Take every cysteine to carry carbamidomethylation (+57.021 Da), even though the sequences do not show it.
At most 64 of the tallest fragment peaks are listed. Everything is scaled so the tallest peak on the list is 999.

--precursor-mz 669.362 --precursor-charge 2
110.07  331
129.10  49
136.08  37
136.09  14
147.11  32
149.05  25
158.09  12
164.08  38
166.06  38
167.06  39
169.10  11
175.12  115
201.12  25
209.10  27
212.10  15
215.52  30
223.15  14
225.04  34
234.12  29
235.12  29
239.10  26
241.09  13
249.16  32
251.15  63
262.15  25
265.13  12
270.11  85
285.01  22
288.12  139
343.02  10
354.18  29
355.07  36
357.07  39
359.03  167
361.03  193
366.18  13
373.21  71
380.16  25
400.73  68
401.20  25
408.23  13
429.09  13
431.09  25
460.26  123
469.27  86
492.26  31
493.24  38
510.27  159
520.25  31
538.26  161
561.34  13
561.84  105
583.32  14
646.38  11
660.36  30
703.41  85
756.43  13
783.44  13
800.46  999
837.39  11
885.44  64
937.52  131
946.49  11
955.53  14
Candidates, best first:
- ATDIHPGATVTVR - 99%
Elemental formula: C57H96N18O19; Monoisotopic mass: 1336.7099 Da; Matched intensity: 67%; Bonds covered: 6 of 12; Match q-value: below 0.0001; Source protein: Uncharacterized protein (FRAAL1618, Q0RQA3); Species: Frankia alni; Neutral mass: 1336.709 Da; Order not fixed by the main ion series: A1-T2, G7-V12
Fragment assignments:
110.07  331 (immonium H)
129.10  49 (?)
136.08  37 (?)
136.09  14 (?)
147.11  32 (?)
149.05  25 (?)
158.09  12 (y1-NH3+)
164.08  38 (?)
166.06  38 (?)
167.06  39 (?)
169.10  11 (?)
175.12  115 (y1+)
201.12  25 (int TV)
209.10  27 (?)
212.10  15 (?)
215.52  30 (?)
223.15  14 (int IH-CO)
225.04  34 (?)
234.12  29 (?)
235.12  29 (int HP)
239.10  26 (?)
241.09  13 (?)
249.16  32 (?)
251.15  63 (int IH)
262.15  25 (?)
265.13  12 (?)
270.11  85 (b3-H2O+)
285.01  22 (?)
288.12  139 (b3+)
343.02  10 (?)
354.18  29 (?)
355.07  36 (?)
357.07  39 (?)
359.03  167 (?)
361.03  193 (?)
366.18  13 (int DIH)
373.21  71 (a4+)
380.16  25 (?)
400.73  68 (y8++)
401.20  25 (b4+)
408.23  13 (?)
429.09  13 (?)
431.09  25 (?)
460.26  123 (y9-H2O++)
469.27  86 (y9++)
492.26  31 (?)
493.24  38 (?)
510.27  159 (a5+)
520.25  31 (b5-H2O+)
538.26  161 (b5+)
561.34  13 (?)
561.84  105 (?)
583.32  14 (y11++)
646.38  11 (?)
660.36  30 (p-H2O++)
703.41  85 (y7+)
756.43  13 (?)
783.44  13 (y8-NH3+)
800.46  999 (y8+)
837.39  11 (?)
885.44  64 (?)
937.52  131 (y9+)
946.49  11 (?)
955.53  14 (?)

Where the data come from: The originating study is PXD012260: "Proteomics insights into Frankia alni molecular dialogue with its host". Organism: Frankia alni ACN14a. Conditions of this sample: strain: ACN14a. Proteins were digested with trypsin. The spectra were recorded on Q Exactive.